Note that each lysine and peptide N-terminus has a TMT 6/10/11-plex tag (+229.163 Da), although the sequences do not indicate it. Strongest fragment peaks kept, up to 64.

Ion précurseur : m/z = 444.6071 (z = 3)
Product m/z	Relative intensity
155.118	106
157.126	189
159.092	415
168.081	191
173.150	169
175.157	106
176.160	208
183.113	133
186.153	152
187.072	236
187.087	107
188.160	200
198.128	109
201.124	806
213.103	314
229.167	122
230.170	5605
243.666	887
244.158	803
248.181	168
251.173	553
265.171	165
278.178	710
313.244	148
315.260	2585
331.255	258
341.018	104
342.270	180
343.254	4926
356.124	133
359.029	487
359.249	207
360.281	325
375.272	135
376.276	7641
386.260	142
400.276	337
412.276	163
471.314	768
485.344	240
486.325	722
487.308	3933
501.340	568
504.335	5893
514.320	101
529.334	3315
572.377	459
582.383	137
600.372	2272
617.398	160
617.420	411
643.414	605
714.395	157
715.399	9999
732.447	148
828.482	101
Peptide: IWADIQK (0.75) or LWADIQK (0.20)
I/L variants: identical fragment masses.
Measured neutral mass: 1330.799 Da
Marked peaks, taking the likeliest candidate: 159.092 -> W immonium; 187.072 -> internal AD; 230.170 -> intact tag; 244.158 -> y2-NH3(2+); 315.260 -> a1; 343.254 -> b1; 359.249 -> y1-NH3; 376.276 -> y1; 486.325 -> y2-H2O; 487.308 -> y2-NH3; 501.340 -> a2; 504.335 -> y2; 529.334 -> b2; 572.377 -> a3; 600.372 -> b3; 617.420 -> y3; 715.399 -> b4; 732.447 -> y4; 828.482 -> b5

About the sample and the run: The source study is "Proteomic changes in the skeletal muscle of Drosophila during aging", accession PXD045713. Species sampled: Drosophila melanogaster. Proteolysis was carried out with trypsin. Recorded with HCD fragmentation (instrument: Orbitrap Fusion).